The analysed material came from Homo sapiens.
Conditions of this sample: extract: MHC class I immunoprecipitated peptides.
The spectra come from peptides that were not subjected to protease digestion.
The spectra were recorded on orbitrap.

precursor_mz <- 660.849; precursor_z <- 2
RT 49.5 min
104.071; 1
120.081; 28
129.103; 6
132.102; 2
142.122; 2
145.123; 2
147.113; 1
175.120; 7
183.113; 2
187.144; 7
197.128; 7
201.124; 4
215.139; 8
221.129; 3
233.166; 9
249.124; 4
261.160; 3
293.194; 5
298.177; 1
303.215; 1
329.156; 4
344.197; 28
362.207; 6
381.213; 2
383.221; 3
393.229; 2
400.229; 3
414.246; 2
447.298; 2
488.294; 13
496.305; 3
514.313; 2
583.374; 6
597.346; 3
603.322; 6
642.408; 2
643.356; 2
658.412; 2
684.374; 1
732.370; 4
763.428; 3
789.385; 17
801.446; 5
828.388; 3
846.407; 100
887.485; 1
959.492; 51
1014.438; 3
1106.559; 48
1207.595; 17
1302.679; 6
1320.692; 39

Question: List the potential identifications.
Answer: LTFLGGEDGQKR
Confidence: very high, 99%
Alternative assignments: none close

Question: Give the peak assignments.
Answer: 175.12 [y1], 303.22 [y2], 488.29 [y4], 603.32 [y5], 732.37 [y6], 789.39 [y7], 846.41 [y8], 959.49 [y9], 1106.56 [y10], 215.14 [b2], 362.21 [b3], 414.25 [y3-NH3], 197.13 [b2-H2O], 344.20 [b3-H2O], 187.14 [a2], 1320.69 [parent], 221.13 [int TF-CO], 233.17 [int FL-CO], 249.12 [int TF], 261.16 [int FL], 120.08 [immonium F]

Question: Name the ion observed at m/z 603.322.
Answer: m/z 603.322 represents y5, namely the last 5 residues (DGQKR), charge 1+.

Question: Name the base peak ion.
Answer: m/z 846.407 = y8; the last 8 residues (GGEDGQKR), charge 1+.

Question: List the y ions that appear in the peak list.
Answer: y1, y2, y4, y5, y6, y7, y8, y9 and y10.

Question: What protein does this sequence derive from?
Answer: Mediator of RNA polymerase II transcription subunit 12 (MED12, Q93074), residues 804 to 815.